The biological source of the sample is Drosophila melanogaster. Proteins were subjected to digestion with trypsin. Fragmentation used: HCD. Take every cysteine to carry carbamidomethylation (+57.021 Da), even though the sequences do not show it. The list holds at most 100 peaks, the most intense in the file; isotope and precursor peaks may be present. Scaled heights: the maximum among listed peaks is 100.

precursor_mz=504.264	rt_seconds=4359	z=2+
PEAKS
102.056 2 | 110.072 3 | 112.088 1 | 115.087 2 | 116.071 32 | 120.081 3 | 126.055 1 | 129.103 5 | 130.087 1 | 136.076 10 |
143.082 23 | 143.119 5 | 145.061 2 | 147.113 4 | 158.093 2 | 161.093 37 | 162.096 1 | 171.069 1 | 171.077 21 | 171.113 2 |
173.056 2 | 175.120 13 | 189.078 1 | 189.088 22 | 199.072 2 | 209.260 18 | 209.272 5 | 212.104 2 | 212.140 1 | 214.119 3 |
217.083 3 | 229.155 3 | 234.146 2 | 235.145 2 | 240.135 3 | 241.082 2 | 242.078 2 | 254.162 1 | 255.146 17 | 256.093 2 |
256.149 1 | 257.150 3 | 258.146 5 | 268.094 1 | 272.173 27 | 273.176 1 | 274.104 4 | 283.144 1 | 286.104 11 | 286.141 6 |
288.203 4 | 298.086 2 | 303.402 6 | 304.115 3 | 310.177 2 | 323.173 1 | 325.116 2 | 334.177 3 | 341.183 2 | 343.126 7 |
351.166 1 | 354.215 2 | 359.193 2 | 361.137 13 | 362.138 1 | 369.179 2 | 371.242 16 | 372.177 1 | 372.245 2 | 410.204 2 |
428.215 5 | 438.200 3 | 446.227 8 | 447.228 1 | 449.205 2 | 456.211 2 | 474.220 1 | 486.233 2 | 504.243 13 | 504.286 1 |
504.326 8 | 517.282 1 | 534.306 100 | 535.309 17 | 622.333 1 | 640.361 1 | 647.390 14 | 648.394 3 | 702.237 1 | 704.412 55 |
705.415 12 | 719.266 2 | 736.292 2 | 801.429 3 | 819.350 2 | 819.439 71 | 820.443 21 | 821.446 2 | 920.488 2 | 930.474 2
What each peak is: R-NH3 immonium = 112.088, Y immonium = 136.076, internal-GI-CO = 143.119, internal-DG-CO = 145.061, y1-NH3 = 158.093, a2 = 161.093, a2 isotope = 162.096, b2-H2O = 171.077, internal-GI = 171.113, internal-DG = 173.056, y1 = 175.120, b2 = 189.088, internal-TD-H2O = 199.072, internal-TD = 217.083, y2-H2O = 254.162, y2-NH3 = 255.146, internal-TDG-H2O = 256.093, y2-NH3 isotope = 256.149, y2 = 272.173, y2 isotope = 273.176, internal-TDG = 274.104, b3-H2O = 286.104, internal-DGI = 286.141, b3 = 304.115, internal-GIY = 334.177, b4-H2O = 343.126, y3-NH3 = 354.215, b4 = 361.137, b4 isotope = 362.138, y3 = 371.242, y3 isotope = 372.245, a5 = 446.227, a5 isotope = 447.228, internal-DGIY = 449.205, b5-H2O = 456.211, b5 = 474.220, y4-NH3 = 517.282, y4 = 534.306, y4 isotope = 535.309, y5 = 647.390, y5 isotope = 648.394, y6 = 704.412, y6 isotope = 705.415, y7-H2O = 801.429, y7 = 819.439, y7 isotope = 820.443, y7 2nd isotope = 821.446, y8 = 920.488
Interpretation: STDGIYVPR
Confidence: 99%
Lower-ranked matches: none
Formula: C44H70N12O15; Theoretical neutral mass: 1006.5084 Da; Explained intensity: 73%; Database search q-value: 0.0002; Protein: HL08109p (Acaa, Q9VL70); Position in protein: 65-73; Taxon: Drosophila melanogaster; Cleavage: one end was not made by the enzyme